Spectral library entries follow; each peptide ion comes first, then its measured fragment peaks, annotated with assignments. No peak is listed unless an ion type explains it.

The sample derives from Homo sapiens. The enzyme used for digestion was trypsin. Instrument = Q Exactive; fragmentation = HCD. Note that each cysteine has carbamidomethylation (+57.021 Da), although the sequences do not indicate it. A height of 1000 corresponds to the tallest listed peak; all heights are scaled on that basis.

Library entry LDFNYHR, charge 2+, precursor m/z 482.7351
110.072; I=134 <immonium H> / 120.081; I=1000 <immonium F> / 136.076; I=399 <immonium Y> /
175.119; I=347 <y1> / 201.124; I=471 <a2> / 229.118; I=413 <b2> /
295.146; I=81 <y4²⁺> / 312.177; I=113 <y2> / 368.681; I=504 <y5²⁺> /
426.193; I=84 <y6²⁺> / 475.241; I=378 <y3> / 589.282; I=516 <y4> /
736.347; I=716 <y5> / 851.378; I=720 <y6>
Estimated confidence: 0.99

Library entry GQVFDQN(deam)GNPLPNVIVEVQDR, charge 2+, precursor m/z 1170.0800
175.117; I=118 <y1> / 186.087; I=155 <b2> / 285.153; I=207 <b3> /
290.144; I=111 <y2> / 418.200; I=275 <y3> / 517.269; I=226 <y4> /
646.309; I=453 <y5> / 675.309; I=101 <b6> / 745.376; I=473 <y6> /
858.461; I=411 <y7> / 896.956; I=80 <y16²⁺> / 943.383; I=64 <b9-H2O> /
957.529; I=92 <y8> / 961.387; I=217 <b9> / 1153.520; I=99 <b11-H2O> /
1154.508; I=160 <b11-NH3> / 1161.563; I=75 <parent-NH3²⁺> / 1378.754; I=1000 <y12> /
1492.788; I=154 <y13> / 1549.815; I=103 <y14> / 1664.848; I=255 <y15>
Estimated confidence: 0.99